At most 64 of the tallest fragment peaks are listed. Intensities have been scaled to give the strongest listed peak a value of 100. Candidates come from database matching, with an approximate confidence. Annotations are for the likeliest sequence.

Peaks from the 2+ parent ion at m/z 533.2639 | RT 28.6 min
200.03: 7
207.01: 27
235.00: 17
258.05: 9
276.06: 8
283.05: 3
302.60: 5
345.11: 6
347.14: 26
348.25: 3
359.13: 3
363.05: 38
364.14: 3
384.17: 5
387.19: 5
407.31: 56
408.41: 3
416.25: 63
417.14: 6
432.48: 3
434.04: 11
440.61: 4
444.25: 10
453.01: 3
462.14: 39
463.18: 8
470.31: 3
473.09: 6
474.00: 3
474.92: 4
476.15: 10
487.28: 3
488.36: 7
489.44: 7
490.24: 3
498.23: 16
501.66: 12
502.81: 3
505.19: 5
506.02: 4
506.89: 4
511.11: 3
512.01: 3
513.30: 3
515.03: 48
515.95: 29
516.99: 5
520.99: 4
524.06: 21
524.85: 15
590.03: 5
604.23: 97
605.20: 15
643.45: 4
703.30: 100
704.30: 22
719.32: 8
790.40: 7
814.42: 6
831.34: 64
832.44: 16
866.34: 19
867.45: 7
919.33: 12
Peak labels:
- 276.06: y2
- 347.14: y3
- 476.15: y4
- 604.23: y6
- 302.60: y6(2+)
- 703.30: y7
- 831.34: y8
- 416.25: y8(2+)
- 235.00: b2
- 363.05: b3
- 462.14: b4
- 719.32: b7
- 790.40: b8
- 919.33: b9
- 407.31: y8-18(2+)
- 345.11: b3-18
- 444.25: b4-18
- 207.01: a2
- 505.19: a5
- 258.05: y2-18 or y5-18(2+)
- 524.06: precursor-18(2+)
- 364.14: b3 isotope
- 463.18: b4 isotope
- 605.20: y6 isotope
- 704.30: y7 isotope
- 832.44: y8 isotope
Best candidate: SFQVAGEAEK
Est. probability: 99%
PTMs: none
Theoretical neutral mass: 1064.5138 Da
Matched intensity: 71%
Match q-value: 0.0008
Neutral mass: 1064.513 Da

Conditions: The proteins had been digested by trypsin. Precursors were fragmented using CID; instrument: LTQ Orbitrap Velos. MS2 resolution: low (0.5 m/z tolerance).